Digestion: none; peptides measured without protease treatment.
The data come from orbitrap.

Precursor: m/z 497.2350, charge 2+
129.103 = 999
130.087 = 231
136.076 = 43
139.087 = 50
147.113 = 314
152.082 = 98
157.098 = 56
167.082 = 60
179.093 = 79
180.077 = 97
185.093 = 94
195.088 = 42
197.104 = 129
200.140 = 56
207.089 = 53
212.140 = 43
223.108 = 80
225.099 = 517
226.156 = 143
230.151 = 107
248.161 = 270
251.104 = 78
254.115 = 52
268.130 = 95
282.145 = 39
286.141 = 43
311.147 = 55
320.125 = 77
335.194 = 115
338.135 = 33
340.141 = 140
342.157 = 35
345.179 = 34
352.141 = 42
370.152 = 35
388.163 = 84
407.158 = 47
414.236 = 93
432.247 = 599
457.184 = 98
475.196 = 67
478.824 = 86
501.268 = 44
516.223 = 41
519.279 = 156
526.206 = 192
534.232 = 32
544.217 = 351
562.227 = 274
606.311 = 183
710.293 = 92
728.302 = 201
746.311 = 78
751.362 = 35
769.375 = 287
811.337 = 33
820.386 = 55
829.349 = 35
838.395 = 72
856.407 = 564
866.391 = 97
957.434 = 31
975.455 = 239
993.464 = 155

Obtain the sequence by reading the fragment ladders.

In neutral form, the 2+ precursor at m/z 497.2350 has a mass of 992.455 Da.

The y ladder begins at 19.018 (water plus a proton) and is read from the C-terminus:
y1 147.113: +128.095 = K
y2 248.161: +101.048 = T
y3 335.194: +87.033 = S
y4 432.247: +97.053 = P
y5 519.279: +87.032 = S
y6 606.311: +87.032 = S
y7 769.375: +163.064 = Y
y8 856.407: +87.032 = S
Mass difference, last y ion to MH+: 137.06 = H

Start at 1.007 (a proton) and follow the b series from the N-terminus:
b2 225.099: +224.092 = a mass that would fit H + S
b3 388.163: +163.064 = Y
b4 475.196: +87.033 = S
b5 562.227: +87.031 = S
b7 746.311: +184.084 = a mass that would fit P + S
Last b ion to whole peptide (MH+, less water): 229.14 = a mass that would fit K + T

HSYSSPSTK, calculated mass 992.456 Da, is the peptide that was matched.

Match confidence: confident
Marked peaks: y1 (147.11); y2 (248.16); y3 (335.19); y4 (432.25); y5 (519.28); y6 (606.31); y7 (769.38); y8 (856.41); b2 (225.10); b3 (388.16); b4 (475.20); b5 (562.23); b7 (746.31); y1-H2O (129.10); y1-NH3 (130.09); y2-H2O (230.15); y4-H2O (414.24); y5-H2O (501.27); y7-H2O (751.36); y8-H2O (838.40); b2-H2O (207.09); b3-H2O (370.15); b4-H2O (457.18); b5-H2O (544.22); b7-H2O (728.30); b8-H2O (829.35); a2 (197.10); a5 (534.23); precursor (993.46); int SP-CO (157.10); int SP-H2O (167.08); int SP (185.09); int SY-CO (223.11); int SY (251.10); int PST-H2O (268.13); int PST (286.14); int SYS-H2O (320.13); int SYS (338.14); imm. Y (136.08)